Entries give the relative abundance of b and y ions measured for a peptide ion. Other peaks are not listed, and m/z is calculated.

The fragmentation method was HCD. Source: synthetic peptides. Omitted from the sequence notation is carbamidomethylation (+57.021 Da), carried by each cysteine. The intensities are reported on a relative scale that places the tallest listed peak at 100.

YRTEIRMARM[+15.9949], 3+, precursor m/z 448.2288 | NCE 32
* 166.05 28 y1
* 262.62 1 y4^2
* 275.63 2 b4^2
* 320.17 8 b2
* 397.21 53 y6^2
* 410.23 15 b6^2
* 421.22 39 b3
* 475.75 3 b7^2
* 511.27 10 b8^2
* 512.26 17 y8^2
* 524.23 10 y4
* 550.26 100 b4
* 589.32 8 b9^2
* 590.31 12 y9^2
* 663.35 10 b5

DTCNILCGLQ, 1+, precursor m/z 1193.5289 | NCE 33
* 147.08 24 y1
* 217.08 14 b2
* 260.16 17 y2
* 317.18 9 y3
* 377.11 23 b3
* 477.21 38 y4
* 491.16 69 b4
* 590.30 19 y5
* 604.24 100 b5
* 703.38 1 y6
* 717.32 19 b6
* 877.35 6 b7
* 934.38 10 b8
* 1047.46 3 b9

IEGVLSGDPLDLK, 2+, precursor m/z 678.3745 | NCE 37
* 147.11 7 y1
* 243.13 58 b2
* 260.20 21 y2
* 300.16 71 b3
* 375.22 17 y3
* 399.22 10 b4
* 488.31 3 y4
* 585.36 100 y5
* 700.39 3 y6
* 757.41 10 y7
* 844.44 24 y8
* 957.53 21 y9
* 1056.59 1 y10
* 1113.61 10 y11
* 1242.66 2 y12

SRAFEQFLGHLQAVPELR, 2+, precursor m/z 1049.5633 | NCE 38
* 175.12 68 y1
* 244.14 7 b2
* 288.20 100 y2
* 514.30 72 y4
* 587.29 33 b10^2
* 591.29 27 b5
* 613.37 8 y5
* 643.84 23 b11^2
* 684.40 18 y6
* 707.86 36 b12^2
* 719.35 6 b6
* 743.38 16 b13^2
* 812.46 19 y7
* 925.55 18 y8
* 979.50 16 b8
* 1036.52 31 b9
* 1062.61 14 y9
* 1119.63 37 y10
* 1232.71 18 y11
* 1507.84 7 y13
* 1584.83 6 b14
* 1783.95 6 y15

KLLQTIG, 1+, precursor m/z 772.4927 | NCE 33
* 189.12 28 y2
* 242.19 43 b2
* 290.17 35 y3
* 355.27 100 b3
* 418.23 35 y4
* 483.33 53 b4
* 531.31 15 y5
* 584.38 63 b5
* 697.46 73 b6

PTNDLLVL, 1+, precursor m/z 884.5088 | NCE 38
* 199.11 15 b2
* 313.15 13 b3
* 428.18 100 b4
* 541.26 19 b5
* 654.35 3 b6

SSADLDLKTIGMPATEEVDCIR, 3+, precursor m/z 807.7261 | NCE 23
* 175.12 7 y1
* 361.14 4 b4
* 448.23 4 y3
* 474.22 3 b5
* 511.23 3 y8^2
* 563.26 14 y4
* 589.25 4 b6
* 595.28 100 y10^2
* 616.81 5 b12^2
* 660.80 4 y11^2
* 662.33 11 y5
* 665.34 4 b13^2
* 702.33 6 b7
* 791.37 25 y6
* 796.38 7 y14^2
* 830.43 3 b8
* 860.42 7 y15^2
* 916.97 3 y16^2
* 920.41 18 y7
* 931.47 4 b9
* 974.48 9 y17^2
* 1021.46 21 y8
* 1031.02 6 y18^2
* 1044.56 6 b10
* 1088.53 10 y19^2
* 1092.50 10 y9
* 1101.58 13 b11
* 1124.05 6 y20^2
* 1189.55 36 y10
* 1232.62 41 b12
* 1400.71 3 b14

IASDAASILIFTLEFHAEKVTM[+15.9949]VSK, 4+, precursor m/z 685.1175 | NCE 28
* 147.11 6 y1
* 185.13 32 b2
* 234.14 3 y2
* 272.16 4 b3
* 333.21 3 y3
* 512.27 3 y13^3
* 529.26 7 b6
* 545.95 3 y14^3
* 573.30 6 y10^2
* 581.30 4 y5
* 594.97 4 y15^3
* 616.29 8 b7
* 632.67 4 y16^3
* 646.84 11 y11^2
* 670.36 6 y17^3
* 680.36 6 y6
* 711.36 39 y12^2
* 729.38 19 b8
* 753.41 7 b21^3
* 767.90 29 y13^2
* 818.42 50 y14^2
* 842.46 14 b9
* 865.46 4 b16^2
* 875.46 4 y24^3
* 891.96 100 y15^2
* 937.50 8 y8
* 948.50 60 y16^2
* 955.55 4 b10
* 1005.04 42 y17^2
* 1008.54 7 y9
* 1061.58 10 y18^2
* 1105.10 21 y19^2
* 1140.62 8 y20^2
* 1145.60 4 y10

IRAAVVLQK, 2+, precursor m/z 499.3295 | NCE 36
* 147.11 28 y1
* 270.19 4 b2
* 275.17 9 y2
* 305.71 2 b6^2
* 388.26 6 y3
* 412.27 6 b4
* 487.32 2 y4
* 511.34 49 b5
* 610.40 100 b6
* 723.49 53 b7
* 728.47 2 y7
* 851.55 15 b8

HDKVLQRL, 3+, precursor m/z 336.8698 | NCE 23
* 240.63 16 b4^2
* 253.09 25 b2
* 265.18 16 y4^2
* 288.20 9 y2
* 297.17 12 b5^2
* 378.76 6 y6^2
* 381.19 28 b3
* 416.26 100 y3
* 436.27 19 y7^2
* 439.25 6 b7^2
* 480.26 12 b4
* 529.35 88 y4
* 628.41 12 y5

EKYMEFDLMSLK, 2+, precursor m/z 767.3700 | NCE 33
* 147.11 37 y1
* 258.14 39 b2
* 260.20 21 y2
* 347.23 56 y3
* 421.21 77 b3
* 478.27 37 y4
* 552.25 12 b4
* 591.35 47 y5
* 681.29 7 b5
* 702.85 16 y11^2
* 706.38 28 y6
* 853.45 65 y7
* 943.39 4 b7
* 982.49 81 y8
* 1056.47 2 b8
* 1113.53 93 y9
* 1274.54 2 b10
* 1276.60 100 y10

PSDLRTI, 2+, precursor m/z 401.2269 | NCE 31
* 132.10 2 y1
* 185.09 6 b2
* 233.15 3 y2
* 285.16 2 b5^2
* 300.12 3 b3
* 389.25 17 y3
* 502.33 93 y4
* 617.36 31 y5
* 704.39 100 y6

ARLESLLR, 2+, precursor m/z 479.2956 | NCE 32
* 175.12 100 y1
* 228.15 18 b2
* 288.20 6 y2
* 341.23 3 b3
* 401.29 6 y3
* 443.78 8 y7^2
* 470.27 39 b4
* 488.32 52 y4
* 557.30 22 b5
* 617.36 42 y5
* 670.39 78 b6
* 730.45 88 y6
* 783.47 59 b7